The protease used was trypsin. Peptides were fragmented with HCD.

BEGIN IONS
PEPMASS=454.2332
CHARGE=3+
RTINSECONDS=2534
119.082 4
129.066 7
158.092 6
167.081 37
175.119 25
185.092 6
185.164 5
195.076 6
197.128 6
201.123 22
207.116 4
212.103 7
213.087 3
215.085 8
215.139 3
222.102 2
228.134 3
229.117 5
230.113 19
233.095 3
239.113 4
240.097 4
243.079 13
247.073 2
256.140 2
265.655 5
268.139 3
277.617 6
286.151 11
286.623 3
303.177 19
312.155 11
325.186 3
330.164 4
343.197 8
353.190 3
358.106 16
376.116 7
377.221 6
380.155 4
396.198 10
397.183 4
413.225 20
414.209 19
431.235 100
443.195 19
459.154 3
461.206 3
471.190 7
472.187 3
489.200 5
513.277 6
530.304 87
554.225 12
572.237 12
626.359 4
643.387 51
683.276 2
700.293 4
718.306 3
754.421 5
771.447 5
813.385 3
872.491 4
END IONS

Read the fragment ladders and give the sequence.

With m/z 454.2332 and charge 3+, the precursor has a neutral mass of 1359.678 Da.

From a start of water plus a proton (19.018), the y ions read from the C-terminal end:
y1 175.119: +156.101 = R
y2 303.177: +128.058 = Q
y3 431.235: +128.058 = Q
y4 530.304: +99.069 = V
y5 643.387: +113.083 = L/I
y6 771.447: +128.060 = Q
y7 872.491: +101.044 = T
Beyond the last y ion, up to the whole peptide (MH+): 488.19 = an unresolved gap

Here is the b series, read from the N-terminus and starting from a proton (1.007):
b(n) 376.116: +375.109 = an unresolved gap
b(n) 489.200: +113.084 = L/I
b(n) 718.306: +229.106 = a mass that would fit Q + T

From these steps alone: [gap 375.109]LTQLVQQR. L is written for L/I.

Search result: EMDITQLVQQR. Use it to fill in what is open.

The gap of 375.109 is EMD, calculated 375.110.
Total: 1359.682 Da calculated, 1359.678 Da from the precursor.

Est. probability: 99%
Peak labels:
mz,ion
175.119,y1+
303.177,y2+
431.235,y3+
530.304,y4+
265.655,y4++
643.387,y5+
771.447,y6+
872.491,y7+
376.116,b3+
489.200,b4+
718.306,b6+
158.092,y1-NH3+
286.151,y2-NH3+
413.225,y3-H2O+
414.209,y3-NH3+
513.277,y4-NH3+
626.359,y5-NH3+
754.421,y6-NH3+
243.079,b2-H2O+
358.106,b3-H2O+
471.190,b4-H2O+
572.237,b5-H2O+
700.293,b6-H2O+
813.385,b7-H2O+
233.095,a2+
461.206,a4+
197.128,internal IT-H2O
201.123,internal DI-CO
212.103,internal TQ-H2O
215.139,internal IT
228.134,internal VQ
229.117,internal DI
230.113,internal TQ
247.073,internal MD
312.155,internal DIT-H2O
325.186,internal ITQ-H2O
330.164,internal DIT
343.197,internal ITQ